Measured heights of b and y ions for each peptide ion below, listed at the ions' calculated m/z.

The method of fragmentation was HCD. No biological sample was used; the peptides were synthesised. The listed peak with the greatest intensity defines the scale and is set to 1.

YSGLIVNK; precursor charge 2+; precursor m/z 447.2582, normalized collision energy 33
147.113 = 0.45 = y1
251.103 = 0.24 = b2
261.156 = 1.00 = y2
308.124 = 0.45 = b3
360.224 = 0.75 = y3
421.208 = 0.10 = b4
473.308 = 0.32 = y4
586.392 = 0.10 = y5
643.414 = 0.49 = y6
730.446 = 0.64 = y7

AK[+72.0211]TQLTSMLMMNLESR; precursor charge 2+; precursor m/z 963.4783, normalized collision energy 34
175.119 = 1.00 = y1
262.151 = 0.36 = y2
272.160 = 0.60 = b2
373.208 = 0.22 = b3
391.194 = 0.21 = y3
618.321 = 0.31 = y5
749.361 = 0.19 = y6
880.402 = 0.27 = y7
993.486 = 0.33 = y8
1124.526 = 0.21 = y9
1312.606 = 0.29 = y11
1422.679 = 0.23 = b12

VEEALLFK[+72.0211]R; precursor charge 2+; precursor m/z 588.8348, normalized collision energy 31
175.119 = 1.00 = y1
229.118 = 0.72 = b2
318.197 = 0.05 = y4²⁺
358.161 = 0.15 = b3
375.235 = 0.56 = y2
410.258 = 0.01 = y6²⁺
429.198 = 0.08 = b4
522.303 = 0.50 = y3
539.301 = 0.04 = y8²⁺
542.282 = 0.06 = b5
635.388 = 0.54 = y4
655.366 = 0.02 = b6
748.472 = 0.31 = y5
819.509 = 0.30 = y6
948.551 = 0.50 = y7
1002.551 = 0.01 = b8
1077.594 = 0.11 = y8

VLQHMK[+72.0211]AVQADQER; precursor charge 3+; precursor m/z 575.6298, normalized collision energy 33
175.119 = 0.31 = y1
213.160 = 0.09 = b2
304.162 = 0.14 = y2
305.163 = 0.01 = b5²⁺
341.218 = 0.02 = b3
373.675 = 0.01 = y6²⁺
405.221 = 0.19 = b6²⁺
432.220 = 0.48 = y3
440.739 = 0.13 = b7²⁺
478.277 = 0.11 = b4
547.247 = 0.41 = y4
609.318 = 0.17 = b5
618.284 = 1.00 = y5
692.836 = 0.07 = y11²⁺
711.364 = 0.04 = b12²⁺
746.343 = 0.98 = y6
809.434 = 0.33 = b6
813.407 = 0.03 = y13²⁺
845.411 = 0.25 = y7
880.471 = 0.80 = b7
916.448 = 0.19 = y8
979.539 = 0.17 = b8
1116.564 = 0.09 = y9
1247.605 = 0.07 = y10

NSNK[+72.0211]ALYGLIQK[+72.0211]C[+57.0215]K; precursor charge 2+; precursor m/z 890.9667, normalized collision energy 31
147.113 = 1.00 = y1
202.082 = 0.49 = b2
307.143 = 0.18 = y2
316.125 = 0.37 = b3
459.758 = 0.38 = y7²⁺
516.241 = 0.66 = b4
517.269 = 0.14 = b9²⁺
700.362 = 0.16 = b6
833.945 = 0.58 = y13²⁺
863.426 = 0.36 = b7
918.508 = 0.18 = y7
1033.531 = 0.13 = b9